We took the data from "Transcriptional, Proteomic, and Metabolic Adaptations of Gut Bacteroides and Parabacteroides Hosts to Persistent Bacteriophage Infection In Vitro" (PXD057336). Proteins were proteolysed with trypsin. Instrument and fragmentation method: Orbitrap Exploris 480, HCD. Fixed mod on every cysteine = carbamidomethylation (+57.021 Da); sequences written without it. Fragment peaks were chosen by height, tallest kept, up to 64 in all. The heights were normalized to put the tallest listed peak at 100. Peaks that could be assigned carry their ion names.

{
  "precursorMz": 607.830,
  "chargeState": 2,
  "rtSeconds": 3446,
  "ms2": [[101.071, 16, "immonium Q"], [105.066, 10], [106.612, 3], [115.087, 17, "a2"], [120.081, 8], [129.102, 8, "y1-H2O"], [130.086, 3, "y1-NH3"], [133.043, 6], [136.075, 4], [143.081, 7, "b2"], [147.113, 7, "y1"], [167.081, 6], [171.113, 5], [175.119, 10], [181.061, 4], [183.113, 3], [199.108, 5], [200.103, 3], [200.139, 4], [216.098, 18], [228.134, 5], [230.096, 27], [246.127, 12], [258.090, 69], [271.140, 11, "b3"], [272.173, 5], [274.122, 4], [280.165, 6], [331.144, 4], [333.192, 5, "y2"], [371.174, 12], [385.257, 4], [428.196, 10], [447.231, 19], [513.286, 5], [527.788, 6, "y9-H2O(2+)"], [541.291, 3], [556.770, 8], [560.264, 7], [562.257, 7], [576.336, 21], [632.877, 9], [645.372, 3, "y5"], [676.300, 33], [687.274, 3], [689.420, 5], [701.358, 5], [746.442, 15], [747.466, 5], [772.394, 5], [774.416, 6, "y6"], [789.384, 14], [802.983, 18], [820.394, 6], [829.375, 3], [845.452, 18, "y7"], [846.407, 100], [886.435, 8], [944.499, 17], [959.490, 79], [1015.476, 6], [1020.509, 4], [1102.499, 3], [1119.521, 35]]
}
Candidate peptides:
1. AAQVAEQALWK, probability 0.90
Mods: none
Theoretical neutral mass: 1213.6455 Da
Explained intensity: 14%
Backbone bonds with an ion: 7 of 10
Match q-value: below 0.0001
Stretches of unproven order: Q7-L9